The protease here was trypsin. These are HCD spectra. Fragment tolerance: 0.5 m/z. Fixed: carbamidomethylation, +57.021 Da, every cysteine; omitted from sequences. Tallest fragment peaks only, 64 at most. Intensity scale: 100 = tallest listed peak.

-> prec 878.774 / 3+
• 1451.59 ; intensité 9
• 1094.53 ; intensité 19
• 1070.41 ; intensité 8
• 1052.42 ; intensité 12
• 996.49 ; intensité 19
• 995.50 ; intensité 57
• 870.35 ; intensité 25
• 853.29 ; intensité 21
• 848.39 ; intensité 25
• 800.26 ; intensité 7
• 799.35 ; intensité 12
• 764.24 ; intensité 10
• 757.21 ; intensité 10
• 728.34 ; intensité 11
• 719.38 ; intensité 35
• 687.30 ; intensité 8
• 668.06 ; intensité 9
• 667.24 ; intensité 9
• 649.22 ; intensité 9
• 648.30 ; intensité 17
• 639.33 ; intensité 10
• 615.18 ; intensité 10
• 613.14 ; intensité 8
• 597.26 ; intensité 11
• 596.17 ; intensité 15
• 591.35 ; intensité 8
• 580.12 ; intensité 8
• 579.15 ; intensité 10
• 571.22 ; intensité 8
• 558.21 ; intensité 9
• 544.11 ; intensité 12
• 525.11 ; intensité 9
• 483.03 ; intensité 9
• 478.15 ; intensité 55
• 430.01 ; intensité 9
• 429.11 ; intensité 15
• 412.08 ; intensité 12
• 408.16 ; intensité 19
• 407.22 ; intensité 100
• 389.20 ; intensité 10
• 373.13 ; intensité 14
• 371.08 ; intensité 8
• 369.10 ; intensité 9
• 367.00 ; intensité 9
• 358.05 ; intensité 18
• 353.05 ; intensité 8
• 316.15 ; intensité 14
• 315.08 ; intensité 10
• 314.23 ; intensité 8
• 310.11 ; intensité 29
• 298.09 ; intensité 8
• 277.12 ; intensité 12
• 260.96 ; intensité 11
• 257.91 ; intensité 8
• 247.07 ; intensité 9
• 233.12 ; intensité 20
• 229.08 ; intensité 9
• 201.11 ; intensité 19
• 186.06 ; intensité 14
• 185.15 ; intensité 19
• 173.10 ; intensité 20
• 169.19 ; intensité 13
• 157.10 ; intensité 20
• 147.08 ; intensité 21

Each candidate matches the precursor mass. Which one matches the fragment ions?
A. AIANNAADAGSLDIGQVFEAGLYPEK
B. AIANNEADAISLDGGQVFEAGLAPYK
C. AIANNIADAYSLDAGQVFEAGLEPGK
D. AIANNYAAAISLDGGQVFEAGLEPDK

B, i.e. AIANNEADAISLDGGQVFEAGLAPYK.

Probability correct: 0.99
Ion assignments: y1 147.08 | y2 310.11 | y3 407.22 | y4 478.15 | y5 591.35 | y6 648.30 | y7 719.38 | y8 848.39 | y9 995.50 | y10 1094.53 | y14 1451.59 | b2 185.15 | b6 613.14 | b8 799.35 | b9 870.35 | b11 1070.41 | y3-H2O 389.20 | b6-H2O^2+ 298.09 | b7-NH3 667.24 | b9-NH3 853.29 | b11-H2O 1052.42 | a2 157.10 | y3 isotope 408.16 | y6 isotope 649.22 | b8 isotope 800.26 | y9 isotope 996.49